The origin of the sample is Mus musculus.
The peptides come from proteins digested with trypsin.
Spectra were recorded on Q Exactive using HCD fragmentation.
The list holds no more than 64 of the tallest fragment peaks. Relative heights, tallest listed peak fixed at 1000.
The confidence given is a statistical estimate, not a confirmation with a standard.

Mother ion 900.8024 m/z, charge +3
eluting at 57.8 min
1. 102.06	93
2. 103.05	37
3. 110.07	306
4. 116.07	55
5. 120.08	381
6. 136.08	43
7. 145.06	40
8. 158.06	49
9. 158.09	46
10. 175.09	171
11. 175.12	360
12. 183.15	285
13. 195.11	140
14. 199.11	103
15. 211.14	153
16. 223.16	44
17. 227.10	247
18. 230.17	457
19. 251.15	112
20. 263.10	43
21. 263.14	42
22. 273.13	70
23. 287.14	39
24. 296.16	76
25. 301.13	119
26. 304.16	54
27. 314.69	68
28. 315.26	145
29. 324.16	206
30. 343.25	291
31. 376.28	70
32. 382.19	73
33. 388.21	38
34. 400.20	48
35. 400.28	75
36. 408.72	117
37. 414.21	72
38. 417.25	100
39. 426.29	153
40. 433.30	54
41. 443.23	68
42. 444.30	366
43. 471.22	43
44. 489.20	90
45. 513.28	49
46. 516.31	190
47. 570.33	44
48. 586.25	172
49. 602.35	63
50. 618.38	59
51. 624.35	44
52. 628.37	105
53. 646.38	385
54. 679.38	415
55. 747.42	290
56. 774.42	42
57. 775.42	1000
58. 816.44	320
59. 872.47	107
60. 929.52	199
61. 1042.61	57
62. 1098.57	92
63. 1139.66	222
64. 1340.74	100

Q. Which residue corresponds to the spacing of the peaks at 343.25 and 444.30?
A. The spacing comes out at 101.05. That corresponds to threonine (T), residue mass 101.05.

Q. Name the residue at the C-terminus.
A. R, that is, arginine.

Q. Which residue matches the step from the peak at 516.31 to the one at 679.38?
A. The observed gap, 163.07, agrees with the residue mass of tyrosine (Y), 163.06.

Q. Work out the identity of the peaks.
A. 102.06 [imm E], 110.07 [imm H], 120.08 [imm F], 136.08 [imm Y], 145.06 [int(GS)], 158.09 [y1-NH3], 175.12 [y1], 183.15 [int(PI-CO)], 195.11 [int(PP)], 199.11 [int(EP-CO)], 211.14 [int(PI)], 223.16 [int(LH-CO)], 227.10 [int(EP)], 230.17 [cleaved tag], 251.15 [int(LH)], 263.10 [int(FD)], 263.14 [int(YV)], 273.13 [int(HY-CO)], 287.14 [y2-NH3], 301.13 [int(HY)], 304.16 [y2], 315.26 [a1], 324.16 [int(EPP)], 343.25 [b1], 400.20 [int(HYV)], 408.72 [y6++], 414.21 [int(LHY)], 417.25 [y3], 426.29 [b2-H2O], 444.30 [b2], 471.22 [int(PPEF)], 489.20 [int(PEFD)], 513.28 [int(LHYV)], 516.31 [y4], 570.33 [y9++], 586.25 [int(PPEFD)], 618.38 [a3], 624.35 [int(PILHY)], 628.37 [b3-H2O], 646.38 [b3], 679.38 [y5], 747.42 [a4], 775.42 [b4], 816.44 [y6], 872.47 [b5], 929.52 [y7], 1042.61 [y8], 1098.57 [b7], 1139.66 [y9], 1340.74 [y12]

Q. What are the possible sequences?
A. [+229.1629]-LTW[+15.9949]EPPEFDGGSPILHYVLER
P(correct): 0.90

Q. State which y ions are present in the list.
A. y1, y2, y3, y4, y5, y6, y7, y8, y9 and y12.

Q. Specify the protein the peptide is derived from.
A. Titin (Ttn, A2ASS6), residues 16287 to 16307.